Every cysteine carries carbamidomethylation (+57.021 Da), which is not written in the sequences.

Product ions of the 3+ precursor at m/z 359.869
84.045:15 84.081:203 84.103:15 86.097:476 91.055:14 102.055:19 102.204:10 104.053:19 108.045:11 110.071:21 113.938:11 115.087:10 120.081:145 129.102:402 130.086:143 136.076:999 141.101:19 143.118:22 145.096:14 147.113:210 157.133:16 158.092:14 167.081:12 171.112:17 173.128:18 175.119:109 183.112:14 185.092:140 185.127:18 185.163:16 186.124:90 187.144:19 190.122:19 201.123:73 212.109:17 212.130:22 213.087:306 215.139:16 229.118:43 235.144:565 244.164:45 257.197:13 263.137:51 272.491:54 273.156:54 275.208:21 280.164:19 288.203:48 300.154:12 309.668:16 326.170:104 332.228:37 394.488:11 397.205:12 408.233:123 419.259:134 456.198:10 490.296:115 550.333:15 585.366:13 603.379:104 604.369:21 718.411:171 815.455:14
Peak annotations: y(1) +K (147.113), y(2) +K (275.208), y(3) +G (332.228), y(4) +S (419.259), y(5) +A (490.296), y(6) +L (603.379), y(7) +D (718.411), y(8) +P (815.455), y(8)^2+ (408.233), y(8)^3+ (272.491), b(2) +YV (263.137), y(1)-H2O (129.102), y(1)-NH3 (130.086), y(2)-H2O (257.197), y(6)-H2O (585.366), a(2) (235.144), internal LA-CO (157.133), internal PD-CO (185.092), internal LA (185.127), internal GK (186.124), internal DL-CO (201.123), internal PD (213.087), internal DL (229.118), internal SGK (273.156), internal DLA (300.154), internal PDL (326.170), internal PDLA (397.205), K-NH3 immonium (84.081), L/I immonium (86.097), Y immonium (136.076)
Call: YVPDLASGKK (0.99)
Calculated monoisotopic mass: 1076.5866 Da
Intensity explained: 85%
Backbone bonds with an ion: 8 of 9
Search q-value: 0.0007
Neutral mass: 1076.585 Da
Order taken from the database: Y1-V2

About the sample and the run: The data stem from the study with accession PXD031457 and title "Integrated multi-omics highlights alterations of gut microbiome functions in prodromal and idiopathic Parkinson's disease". The peptides come from proteins digested with trypsin. The peptides were measured on Q Exactive HF.